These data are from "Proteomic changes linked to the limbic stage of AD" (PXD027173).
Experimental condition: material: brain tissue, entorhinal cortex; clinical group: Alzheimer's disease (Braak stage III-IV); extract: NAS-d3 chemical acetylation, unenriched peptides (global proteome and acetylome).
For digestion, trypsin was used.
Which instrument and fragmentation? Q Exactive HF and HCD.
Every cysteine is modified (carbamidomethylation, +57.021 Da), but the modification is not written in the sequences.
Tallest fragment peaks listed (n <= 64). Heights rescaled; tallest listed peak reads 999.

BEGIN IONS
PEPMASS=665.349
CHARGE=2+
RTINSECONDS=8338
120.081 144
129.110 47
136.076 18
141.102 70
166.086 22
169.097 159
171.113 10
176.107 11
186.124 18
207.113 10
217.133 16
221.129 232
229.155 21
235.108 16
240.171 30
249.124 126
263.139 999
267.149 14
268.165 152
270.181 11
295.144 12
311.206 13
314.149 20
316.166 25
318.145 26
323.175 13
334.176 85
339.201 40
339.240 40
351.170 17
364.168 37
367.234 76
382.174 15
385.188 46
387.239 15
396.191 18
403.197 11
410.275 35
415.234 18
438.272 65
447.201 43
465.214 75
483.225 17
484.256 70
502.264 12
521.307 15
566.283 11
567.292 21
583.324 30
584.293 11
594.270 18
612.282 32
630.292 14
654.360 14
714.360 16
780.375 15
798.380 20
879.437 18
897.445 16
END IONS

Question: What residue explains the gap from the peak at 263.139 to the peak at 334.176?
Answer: The two peaks differ by 71.037; this matches alanine (A), residue mass 71.037.

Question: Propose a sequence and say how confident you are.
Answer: TFFSFPAVVAPF (0.99)

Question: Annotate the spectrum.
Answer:
- 120.08: Imm-F
- 141.10: PA-CO internal
- 166.09: y1
- 169.10: PA internal
- 171.11: AV internal
- 207.11: FS-CO internal
- 221.13: a2
- 235.11: FS internal
- 249.12: b2
- 263.14: y2
- 267.15: FF-CO internal
- 268.17: PAV internal
- 270.18: AVV internal
- 295.14: FF internal
- 316.17: y3-H2O
- 334.18: y3
- 364.17: FFS-H2O internal
- 367.23: PAVV internal
- 382.17: FFS internal
- 396.19: b3
- 403.20: SFPA internal
- 415.23: y4-H2O
- 438.27: PAVVA internal
- 465.21: b4-H2O
- 483.23: b4
- 612.28: b5-H2O
- 630.29: b5
- 780.38: b7-H2O
- 798.38: b7
- 879.44: b8-H2O
- 897.45: b8

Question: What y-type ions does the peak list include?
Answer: y1, y2 and y3.

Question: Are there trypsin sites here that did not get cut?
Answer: No site was missed.